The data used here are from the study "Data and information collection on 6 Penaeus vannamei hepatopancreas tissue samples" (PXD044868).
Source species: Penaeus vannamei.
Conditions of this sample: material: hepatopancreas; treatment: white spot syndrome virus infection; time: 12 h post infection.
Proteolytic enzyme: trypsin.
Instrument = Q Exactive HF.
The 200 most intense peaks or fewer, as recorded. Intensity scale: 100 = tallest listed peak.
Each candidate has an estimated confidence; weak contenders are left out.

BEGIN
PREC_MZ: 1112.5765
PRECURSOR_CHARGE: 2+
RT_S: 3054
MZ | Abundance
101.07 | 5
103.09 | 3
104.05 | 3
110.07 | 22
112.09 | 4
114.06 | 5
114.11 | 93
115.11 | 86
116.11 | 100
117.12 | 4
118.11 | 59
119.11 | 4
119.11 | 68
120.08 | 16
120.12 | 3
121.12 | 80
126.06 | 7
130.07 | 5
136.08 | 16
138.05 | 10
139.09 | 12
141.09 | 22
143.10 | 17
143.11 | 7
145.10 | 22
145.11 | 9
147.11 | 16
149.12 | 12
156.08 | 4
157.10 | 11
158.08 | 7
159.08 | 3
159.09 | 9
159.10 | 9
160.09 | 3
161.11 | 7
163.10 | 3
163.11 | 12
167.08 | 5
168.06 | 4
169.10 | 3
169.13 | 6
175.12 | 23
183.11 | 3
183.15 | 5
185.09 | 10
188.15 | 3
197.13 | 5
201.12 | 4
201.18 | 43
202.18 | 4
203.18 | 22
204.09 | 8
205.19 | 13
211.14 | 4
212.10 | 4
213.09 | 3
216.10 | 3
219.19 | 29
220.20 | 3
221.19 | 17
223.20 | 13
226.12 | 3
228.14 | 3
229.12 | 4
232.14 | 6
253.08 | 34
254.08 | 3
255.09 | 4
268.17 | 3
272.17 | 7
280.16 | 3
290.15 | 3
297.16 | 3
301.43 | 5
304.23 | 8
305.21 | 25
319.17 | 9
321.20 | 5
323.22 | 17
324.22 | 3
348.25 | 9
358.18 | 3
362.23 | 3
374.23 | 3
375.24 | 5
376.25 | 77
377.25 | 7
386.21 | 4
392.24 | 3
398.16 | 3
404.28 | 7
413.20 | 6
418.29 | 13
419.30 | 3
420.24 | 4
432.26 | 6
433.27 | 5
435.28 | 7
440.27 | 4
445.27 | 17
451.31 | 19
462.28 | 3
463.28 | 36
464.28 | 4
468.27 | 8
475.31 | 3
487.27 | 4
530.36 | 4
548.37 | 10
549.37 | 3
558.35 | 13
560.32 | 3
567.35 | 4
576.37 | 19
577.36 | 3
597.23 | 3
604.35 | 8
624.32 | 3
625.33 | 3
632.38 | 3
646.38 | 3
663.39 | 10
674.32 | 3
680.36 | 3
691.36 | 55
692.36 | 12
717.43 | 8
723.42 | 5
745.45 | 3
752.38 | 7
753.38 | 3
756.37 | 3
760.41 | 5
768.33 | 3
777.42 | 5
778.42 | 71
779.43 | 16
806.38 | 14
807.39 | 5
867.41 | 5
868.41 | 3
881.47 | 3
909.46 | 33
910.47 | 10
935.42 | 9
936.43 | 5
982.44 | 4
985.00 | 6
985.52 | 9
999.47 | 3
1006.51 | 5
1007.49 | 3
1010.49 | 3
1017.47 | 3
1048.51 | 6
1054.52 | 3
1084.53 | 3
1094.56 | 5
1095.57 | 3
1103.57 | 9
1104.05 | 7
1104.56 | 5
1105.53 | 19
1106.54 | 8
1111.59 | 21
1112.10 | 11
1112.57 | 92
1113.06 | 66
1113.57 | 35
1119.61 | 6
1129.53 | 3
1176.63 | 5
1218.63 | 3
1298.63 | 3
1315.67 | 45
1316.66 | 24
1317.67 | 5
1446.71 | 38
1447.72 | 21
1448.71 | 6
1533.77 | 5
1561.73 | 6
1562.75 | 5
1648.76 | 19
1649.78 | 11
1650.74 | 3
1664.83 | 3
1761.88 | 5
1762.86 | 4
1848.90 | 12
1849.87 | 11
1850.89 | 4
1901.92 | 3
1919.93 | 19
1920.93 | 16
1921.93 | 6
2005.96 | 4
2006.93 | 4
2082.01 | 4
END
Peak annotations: y1 +R (175.12) | y2 +G (232.14) | y3 +S (319.17) | y4 +L (432.26) | y5 +Q (560.32) | y6 +M (691.36) | y7 +D (806.38) | y8 +E (935.42) | y9 +I (1048.51) | y10 +G (1105.53) | y12 +PI (1315.67) | y13 +M (1446.71) | y14 +D (1561.73) | y15 +S (1648.76) | y17 +SI (1848.90) | b1 +[+304.2054]-A (376.25) | b2 +S (463.28) | b3 +I (576.37) | b4 +S (663.39) | b5 +D (778.42) | b6 +M (909.46) | b7 +P (1006.51) | b8 +I (1119.61) | b9 +G (1176.63) | b12 +IED (1533.77) | b13 +M (1664.83) | y6-NH3 (674.32) | y12-NH3 (1298.63) | b2-H2O (445.27) | b3-H2O (558.35) | b5-H2O (760.41) | a1 (348.25) | a2 (435.28) | a3 (548.37) | a6 (881.47) | parent-H2O++ (1103.57) | parent-NH3++ (1104.05) | parent++ (1112.57) | SI-H2O internal (183.11) | PI-CO internal (183.15) | SI internal (201.12) | PI internal (211.14) | PIG internal (268.17) | Q immonium (101.07) | M immonium (104.05) | R-NH3 immonium (112.09) | reporter (114.11) | reporter (115.11) | reporter (116.11) | reporter (117.12) | reporter (118.11) | reporter (119.11) | reporter (119.11) | reporter (120.12) | reporter (121.12) | b1 iso1 (377.25) | b2 iso1 (464.28) | a3 iso1 (549.37) | b3 iso1 (577.36) | y6 iso1 (692.36) | b5 iso1 (779.43) | y7 iso1 (807.39) | b6 iso1 (910.47) | parent-NH3++ iso1 (1104.56) | y10 iso1 (1106.54) | y12 iso1 (1316.66) | y12 iso2 (1317.67) | y13 iso1 (1447.72) | y13 iso2 (1448.71) | y14 iso1 (1562.75) | y15 iso1 (1649.78)
Sequence: [+304.2054]-ASISDMPIGIEDMQLSGR
Confidence: 0.90
Mods: an iTRAQ 8-plex tag on the N-terminus | Calculated monoisotopic mass: 2223.1182 Da | Intensity explained: 57% | Cleavages seen: 17 of 17 | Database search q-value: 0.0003 | From protein: SMP-LTD domain-containing protein (C7M84_014102, A0A3R7MR53) | Species: Penaeus vannamei